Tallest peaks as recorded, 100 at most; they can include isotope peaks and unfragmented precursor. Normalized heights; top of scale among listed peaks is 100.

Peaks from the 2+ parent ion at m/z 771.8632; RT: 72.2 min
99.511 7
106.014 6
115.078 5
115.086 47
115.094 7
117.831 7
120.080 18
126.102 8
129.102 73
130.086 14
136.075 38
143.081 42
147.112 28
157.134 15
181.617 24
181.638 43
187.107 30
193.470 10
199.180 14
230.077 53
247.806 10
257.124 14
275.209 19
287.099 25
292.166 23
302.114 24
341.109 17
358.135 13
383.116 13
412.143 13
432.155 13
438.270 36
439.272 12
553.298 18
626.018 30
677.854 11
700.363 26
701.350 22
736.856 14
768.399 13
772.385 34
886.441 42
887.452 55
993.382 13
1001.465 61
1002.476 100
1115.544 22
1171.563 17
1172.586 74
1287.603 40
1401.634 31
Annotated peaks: 147.112 [y1], 275.209 [y2], 438.270 [y3], 553.298 [y4], 700.363 [y5], 886.441 [y6], 1001.465 [y7], 1171.563 [y9], 143.081 [b2], 257.124 [b3], 129.102 [y1-H2O], 130.086 [y1-NH3], 412.143 [b5-NH3], 115.086 [a2], 287.099 [internal NDG], 358.135 [internal ANDG], 120.080 [Imm-F], 136.075 [Imm-Y], 439.272 [y3 isotope]
Match: AANDGIDWFDYKK (99%)
Modifications: none
Formula: C71H99N17O22
Share of listed intensity explained: 41%

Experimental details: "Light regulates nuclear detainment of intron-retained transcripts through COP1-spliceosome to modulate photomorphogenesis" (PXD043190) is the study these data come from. The sample was prepared from Arabidopsis thaliana. Experimental condition: genotype: DCS2 overexpression (YFP tag); treatment: immunoprecipitation bait DCS2 (YFP tag). Protein digestion was performed with trypsin. These are HCD spectra acquired on Orbitrap Fusion.